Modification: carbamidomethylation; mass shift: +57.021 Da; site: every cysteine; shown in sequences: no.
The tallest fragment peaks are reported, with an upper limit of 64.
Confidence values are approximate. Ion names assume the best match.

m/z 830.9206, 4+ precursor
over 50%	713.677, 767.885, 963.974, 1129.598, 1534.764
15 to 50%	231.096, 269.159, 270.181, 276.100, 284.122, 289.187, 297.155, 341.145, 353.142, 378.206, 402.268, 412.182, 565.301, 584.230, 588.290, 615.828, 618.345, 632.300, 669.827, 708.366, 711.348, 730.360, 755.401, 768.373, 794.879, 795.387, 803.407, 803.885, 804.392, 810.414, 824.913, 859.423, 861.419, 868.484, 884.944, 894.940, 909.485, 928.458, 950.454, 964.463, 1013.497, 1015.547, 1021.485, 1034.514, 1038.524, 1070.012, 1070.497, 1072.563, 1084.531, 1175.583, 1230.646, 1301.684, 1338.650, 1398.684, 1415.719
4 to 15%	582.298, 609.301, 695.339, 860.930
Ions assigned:
  269.159 a(4)
  289.187 y(3)
  297.155 b(4)
  341.145 int. PGAD
  378.206 y(7)++
  402.268 y(4)
  412.182 b(5)
  565.301 y(11)++
  615.828 y(12)++
  618.345 y(6)
  632.300 b(14)++
  708.366 y(14)++
  730.360 b(16)-H2O++
  755.401 y(7)
  794.879 b(17)-H2O++
  795.387 b(17)-H2O++ isotope
  803.885 b(17)++
  804.392 b(17)++ isotope
  868.484 y(8)
  894.940 b(19)-H2O++
  950.454 b(11)-H2O
  1015.547 y(9)
  1072.563 y(10)
  1129.598 y(11)
  1230.646 y(12)
  1301.684 y(13)
  1398.684 y(14)-NH3
  1415.719 y(14)
Best hit: APGADGADVTIHGTITELSVNATGGFLHTDLAAK (probable)
Modifications: none | Chemical formula: C144H230N40O50 | Calculated mass: 3319.6684 Da | Precursor error: -4.6 ppm | Bond coverage: 15 of 33 | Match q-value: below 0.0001 | Source protein: Lipoprotein (NITMOv2_4015, A0A0K2GHT1) | Taxon: Nitrospira moscoviensis

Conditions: Sample species: Nitrospira moscoviensis. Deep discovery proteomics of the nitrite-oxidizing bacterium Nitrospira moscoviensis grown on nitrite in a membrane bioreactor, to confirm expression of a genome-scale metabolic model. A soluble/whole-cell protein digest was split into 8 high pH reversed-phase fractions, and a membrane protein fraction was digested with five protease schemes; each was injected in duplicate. The sample: run type: fraction series; strain: M-1; genome: NZ_CP011801.1; material: cells; medium: NOB mineral salts medium with nitrite; setting: membrane bioreactor, steady state; extract: soluble protein fraction, high pH reversed-phase fractionated; fraction: high pH fraction 6. Enzymatic digestion was performed using trypsin. What were the spectra measured on? Q Exactive.